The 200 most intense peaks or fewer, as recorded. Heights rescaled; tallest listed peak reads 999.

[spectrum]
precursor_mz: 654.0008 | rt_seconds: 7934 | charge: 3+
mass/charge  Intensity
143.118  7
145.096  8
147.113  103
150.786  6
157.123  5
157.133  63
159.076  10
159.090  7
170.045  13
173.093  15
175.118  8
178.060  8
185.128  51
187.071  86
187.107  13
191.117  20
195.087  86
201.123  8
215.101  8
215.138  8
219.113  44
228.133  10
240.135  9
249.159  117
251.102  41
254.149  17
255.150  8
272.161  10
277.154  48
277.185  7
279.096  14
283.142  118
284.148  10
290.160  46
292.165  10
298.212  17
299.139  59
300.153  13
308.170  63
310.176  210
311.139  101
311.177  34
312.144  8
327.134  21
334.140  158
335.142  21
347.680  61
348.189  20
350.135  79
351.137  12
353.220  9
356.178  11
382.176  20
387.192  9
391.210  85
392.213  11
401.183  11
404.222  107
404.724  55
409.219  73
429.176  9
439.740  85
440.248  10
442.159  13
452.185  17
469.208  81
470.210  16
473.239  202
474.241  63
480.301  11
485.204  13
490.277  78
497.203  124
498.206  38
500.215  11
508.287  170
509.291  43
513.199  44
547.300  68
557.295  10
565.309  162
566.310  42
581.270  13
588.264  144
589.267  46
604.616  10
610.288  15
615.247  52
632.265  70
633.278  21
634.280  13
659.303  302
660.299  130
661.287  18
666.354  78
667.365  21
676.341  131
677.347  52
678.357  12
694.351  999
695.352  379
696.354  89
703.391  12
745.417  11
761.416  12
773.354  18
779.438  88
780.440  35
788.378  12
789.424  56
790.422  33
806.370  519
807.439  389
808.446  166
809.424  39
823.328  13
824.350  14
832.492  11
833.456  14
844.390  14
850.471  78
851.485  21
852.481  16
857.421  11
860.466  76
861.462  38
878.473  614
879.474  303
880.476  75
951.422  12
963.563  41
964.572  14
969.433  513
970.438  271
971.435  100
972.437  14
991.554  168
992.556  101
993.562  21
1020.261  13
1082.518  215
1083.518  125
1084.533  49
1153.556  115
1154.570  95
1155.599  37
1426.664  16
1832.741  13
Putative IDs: {"HGLTVGELALYFADYYK": "very strong, 99%"}
PTMs: none | Chemical formula: C94H134N20O26 | Calculated mass: 1958.9778 Da | Precursor error: +1.4 ppm | Explained intensity: 89% | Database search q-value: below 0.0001 | Taxon: Bdellovibrio bacteriovorus
Assignments:
- 147.113: y1
- 310.176: y2
- 473.239: y3
- 588.264: y4
- 659.303: y5
- 806.370: y6
- 969.433: y7
- 1082.518: y8
- 1153.556: y9
- 195.087: b2
- 308.170: b3
- 409.219: b4
- 508.287: b5
- 565.309: b6
- 694.351: b7
- 347.680: b7^2
- 807.439: b8
- 404.222: b8^2
- 878.473: b9
- 439.740: b9^2
- 991.554: b10
- 292.165: y2-H2O
- 951.422: y7-H2O
- 290.160: b3-H2O
- 391.210: b4-H2O
- 490.277: b5-H2O
- 547.300: b6-H2O
- 676.341: b7-H2O
- 789.424: b8-H2O
- 860.466: b9-H2O
- 666.354: a7
- 779.438: a8
- 963.563: a10
- 157.133: internal LA-CO
- 159.076: internal GE-CO
- 185.128: internal LA
- 187.071: internal GE
- 191.117: internal FA-CO
- 201.123: internal TV
- 215.138: internal LT
- 219.113: internal FA
- 249.159: internal LY-CO
- 251.102: internal DY-CO
- 254.149: internal GLT-H2O
- 272.161: internal GLT
- 277.154: internal LY
- 279.096: internal DY
- 283.142: internal YF-CO
- 298.212: internal LAL
- 299.139: internal YY-CO
- 300.153: internal GEL
- 311.139: internal YF
- 327.134: internal YY
- 334.140: internal FAD
- 348.189: internal ALY
- 350.135: internal ADY
- 382.176: internal YFA
- 442.159: internal DYY
- 497.203: internal YFAD
- 513.199: internal ADYY
- 284.148: internal YF-CO 13C
- 311.177: y2 13C
- 312.144: internal YF 13C
- 335.142: internal FAD 13C
- 351.137: internal ADY 13C
- 392.213: b4-H2O 13C
- 404.724: b8^2 13C
- 474.241: y3 13C
- 498.206: internal YFAD 13C
- 509.291: b5 13C
- 566.310: b6 13C
- 589.267: y4 13C
- 677.347: b7-H2O 13C
- 678.357: b7-H2O 13C2
- 695.352: b7 13C
- 696.354: b7 13C2
- 780.440: a8 13C
- 790.422: b8-H2O 13C
- 808.446: b8 13C
- 861.462: b9-H2O 13C
- 879.474: b9 13C
- 880.476: b9 13C2
- 964.572: a10 13C
- 970.438: y7 13C
- 971.435: y7 13C2
- 972.437: y7 13C3
- 992.556: b10 13C
- 993.562: b10 13C2
- 1083.518: y8 13C

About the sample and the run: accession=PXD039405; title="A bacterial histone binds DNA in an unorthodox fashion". Recorded for this sample: organism: Bdellovibrio bacteriovorus; material: cells; extract: whole cell extract; method: Q Exactive, HCD, 120 min gradient. The enzyme used for digestion was trypsin. Fragmented using HCD.